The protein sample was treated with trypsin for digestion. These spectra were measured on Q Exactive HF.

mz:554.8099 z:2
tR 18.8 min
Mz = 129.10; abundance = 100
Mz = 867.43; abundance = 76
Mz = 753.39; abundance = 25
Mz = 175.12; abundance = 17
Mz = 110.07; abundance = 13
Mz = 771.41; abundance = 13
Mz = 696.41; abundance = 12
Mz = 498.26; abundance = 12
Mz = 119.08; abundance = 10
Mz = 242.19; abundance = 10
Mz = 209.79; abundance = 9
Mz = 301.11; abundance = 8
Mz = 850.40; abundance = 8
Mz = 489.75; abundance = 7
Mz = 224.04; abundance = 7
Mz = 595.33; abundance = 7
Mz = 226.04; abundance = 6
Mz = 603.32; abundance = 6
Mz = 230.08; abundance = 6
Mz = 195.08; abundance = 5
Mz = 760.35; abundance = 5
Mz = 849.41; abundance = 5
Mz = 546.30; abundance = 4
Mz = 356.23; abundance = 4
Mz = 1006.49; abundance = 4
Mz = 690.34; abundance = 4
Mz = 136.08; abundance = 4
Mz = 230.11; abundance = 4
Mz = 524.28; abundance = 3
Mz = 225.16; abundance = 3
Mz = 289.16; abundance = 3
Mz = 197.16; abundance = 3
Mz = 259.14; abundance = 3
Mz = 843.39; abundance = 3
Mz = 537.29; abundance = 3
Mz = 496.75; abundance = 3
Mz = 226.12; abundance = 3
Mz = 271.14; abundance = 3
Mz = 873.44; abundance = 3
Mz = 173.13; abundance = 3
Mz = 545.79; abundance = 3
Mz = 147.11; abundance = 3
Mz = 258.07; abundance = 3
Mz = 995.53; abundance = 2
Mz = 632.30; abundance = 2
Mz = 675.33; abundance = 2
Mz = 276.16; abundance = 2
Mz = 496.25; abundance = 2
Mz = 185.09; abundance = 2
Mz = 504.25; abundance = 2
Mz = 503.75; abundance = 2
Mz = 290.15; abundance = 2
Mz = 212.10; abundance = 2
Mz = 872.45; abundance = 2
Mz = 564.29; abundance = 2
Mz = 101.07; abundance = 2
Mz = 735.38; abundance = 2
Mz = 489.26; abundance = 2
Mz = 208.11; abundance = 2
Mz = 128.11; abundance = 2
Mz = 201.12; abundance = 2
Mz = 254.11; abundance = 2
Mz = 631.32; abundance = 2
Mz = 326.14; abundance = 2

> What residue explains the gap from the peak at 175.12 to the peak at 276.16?
Difference 101.04, in line with threonine (T) (residue mass 101.05).

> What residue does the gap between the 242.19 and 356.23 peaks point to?
Here the gap is 114.04, a match for asparagine (N) with its residue mass of 114.04.

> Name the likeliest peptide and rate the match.
LKNGTATFTR, 99%

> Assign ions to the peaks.
y1: 175.12
y2: 276.16
y4: 524.28
y5: 595.33
y7: 753.39
y8: 867.43
y9: 995.53
y9 2+: 498.26
b2: 242.19
b3: 356.23
y2-NH3: 259.14
y5-H2O 2+: 289.16
y7-H2O: 735.38
y8-H2O: 849.41
y8-NH3: 850.40
y9-H2O 2+: 489.26
y9-NH3 2+: 489.75
b2-NH3: 225.16
precursor-NH3 2+: 546.30
internal GTA-H2O: 212.10
internal GTA: 230.11

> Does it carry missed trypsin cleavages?
1, located after K2.

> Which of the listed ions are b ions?
b2 and b3.